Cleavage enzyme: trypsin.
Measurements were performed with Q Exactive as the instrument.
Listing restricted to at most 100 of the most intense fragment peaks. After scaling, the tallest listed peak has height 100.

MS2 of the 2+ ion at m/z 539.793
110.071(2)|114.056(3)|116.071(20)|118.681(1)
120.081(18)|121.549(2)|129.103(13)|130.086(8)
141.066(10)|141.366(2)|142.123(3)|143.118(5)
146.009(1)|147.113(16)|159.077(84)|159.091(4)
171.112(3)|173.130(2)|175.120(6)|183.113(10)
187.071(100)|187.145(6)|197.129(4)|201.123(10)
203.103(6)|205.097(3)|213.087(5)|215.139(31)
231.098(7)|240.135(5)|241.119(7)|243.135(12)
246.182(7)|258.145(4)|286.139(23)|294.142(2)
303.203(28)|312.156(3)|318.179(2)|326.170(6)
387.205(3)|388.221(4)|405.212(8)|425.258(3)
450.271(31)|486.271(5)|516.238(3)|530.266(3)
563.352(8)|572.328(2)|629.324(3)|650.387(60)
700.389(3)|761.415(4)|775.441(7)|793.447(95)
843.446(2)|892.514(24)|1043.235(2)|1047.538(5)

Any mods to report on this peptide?
Yes, this peptide has methylation on E4.

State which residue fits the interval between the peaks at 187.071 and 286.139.
Subtraction gives 99.068, which matches the residue mass of valine (V) (99.068).

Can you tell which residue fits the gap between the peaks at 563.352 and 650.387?
The residue matching the gap of 87.035 is serine (S), residue mass 87.032.

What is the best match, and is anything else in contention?
DAVE(+14.02)SIFGVK - 90%

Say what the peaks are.
120.08 -> imm. F; 129.10 -> y1-H2O; 130.09 -> y1-NH3; 143.12 -> AV-CO internal; 147.11 -> y1; 159.08 -> a2; 171.11 -> AV internal; 173.13 -> SI-CO internal; 183.11 -> SI-H2O internal; 187.07 -> b2; 201.12 -> SI internal; 203.10 -> E(+14.02)S-CO internal; 205.10 -> FG internal; 213.09 -> E(+14.02)S-H2O internal; 215.14 -> VE(+14.02)-CO internal; 231.10 -> E(+14.02)S internal; 243.14 -> VE(+14.02) internal; 246.18 -> y2; 258.15 -> a3; 286.14 -> b3; 303.20 -> y3; 318.18 -> IFG internal; 388.22 -> y7-H2O++; 405.21 -> SIFG internal; 450.27 -> y4; 563.35 -> y5; 650.39 -> y6; 775.44 -> y7-H2O; 793.45 -> y7; 892.51 -> y8

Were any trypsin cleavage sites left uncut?
No, none.

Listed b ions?
b2 and b3.

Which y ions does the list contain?
y1, y2, y3, y4, y5, y6, y7 and y8.

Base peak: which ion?
m/z 187.071 is assigned as b2, that is, the first 2 residues (DA), charge 1+.